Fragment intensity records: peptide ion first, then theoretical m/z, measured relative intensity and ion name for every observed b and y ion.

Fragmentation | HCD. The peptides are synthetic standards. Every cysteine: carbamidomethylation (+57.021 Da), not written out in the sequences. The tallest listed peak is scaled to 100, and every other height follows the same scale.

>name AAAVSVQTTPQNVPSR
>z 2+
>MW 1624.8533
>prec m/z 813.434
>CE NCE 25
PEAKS
143.081 4% (b2)
175.119 10% (y1)
214.119 39% (b3)
262.151 4% (y2)
313.187 21% (b4)
359.204 88% (y3)
400.219 22% (b5)
458.272 10% (y4)
499.287 13% (b6)
564.294 5% (y10^2+)
572.315 7% (y5)
627.346 10% (b7)
706.878 7% (y13^2+)
728.394 10% (b8)
797.426 100% (y7)
898.474 41% (y8)
999.522 54% (y9)
1127.580 70% (y10)
1226.649 22% (y11)
1267.664 16% (b13)
1313.681 49% (y12)
END

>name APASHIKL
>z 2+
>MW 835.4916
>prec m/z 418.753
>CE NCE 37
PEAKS
132.102 27% (y1)
169.097 88% (b2)
240.134 7% (b3)
255.674 4% (y4^2+)
260.197 100% (y2)
299.190 2% (y5^2+)
334.708 2% (y6^2+)
373.281 29% (y3)
383.235 37% (y7^2+)
464.225 13% (b5)
510.340 18% (y4)
577.309 5% (b6)
597.372 34% (y5)
668.409 53% (y6)
765.462 10% (y7)
END

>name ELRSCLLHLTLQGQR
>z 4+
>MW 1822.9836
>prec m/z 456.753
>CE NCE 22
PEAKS
175.119 5% (y1)
180.603 3% (y3^2+)
244.632 8% (y4^2+)
301.174 1% (y5^2+)
303.178 5% (y2)
360.199 100% (y3)
476.770 1% (y8^2+)
488.258 35% (y4)
505.266 4% (b8^2+)
527.960 4% (y13^3+)
533.312 3% (y9^2+)
561.808 6% (b9^2+)
589.854 3% (y10^2+)
601.342 1% (y5)
612.332 35% (b10^2+)
668.874 30% (b11^2+)
669.869 6% (y11^2+)
732.903 1% (b12^2+)
872.466 1% (b7)
END

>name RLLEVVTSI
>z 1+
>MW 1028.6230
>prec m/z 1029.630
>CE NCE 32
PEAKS
270.192 14% (b2)
512.319 100% (b4)
611.388 27% (b5)
710.456 22% (b6)
898.536 46% (b8)
END

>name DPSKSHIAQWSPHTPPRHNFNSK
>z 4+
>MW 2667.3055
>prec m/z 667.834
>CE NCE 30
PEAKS
147.113 11% (y1)
213.087 5% (b2)
234.145 5% (y2)
300.119 5% (b3)
326.656 2% (b6^2+)
348.188 2% (y3)
383.198 6% (b7^2+)
418.717 5% (b8^2+)
428.214 2% (b4)
445.554 3% (b12^3+)
445.562 3% (y11^3+)
477.913 11% (y12^3+)
482.746 6% (b9^2+)
495.256 2% (y4)
506.924 3% (y13^3+)
548.786 12% (y9^2+)
568.950 2% (y14^3+)
575.786 3% (b10^2+)
599.310 13% (y10^2+)
609.299 2% (y5)
619.302 6% (b11^2+)
635.315 12% (y16^3+)
652.305 14% (b6)
667.828 100% (b12^2+)
667.839 100% (y11^2+)
716.366 34% (y12^2+)
718.696 4% (y18^3+)
736.357 3% (b13^2+)
747.707 10% (y19^3+)
759.882 11% (y13^2+)
765.389 5% (b7)
790.405 4% (y20^3+)
819.416 8% (y21^3+)
836.426 3% (b8)
852.921 13% (y14^2+)
916.951 5% (y15^2+)
952.469 16% (y16^2+)
964.485 4% (b9)
1009.011 3% (y17^2+)
1096.565 14% (y9)
1197.612 4% (y10)
END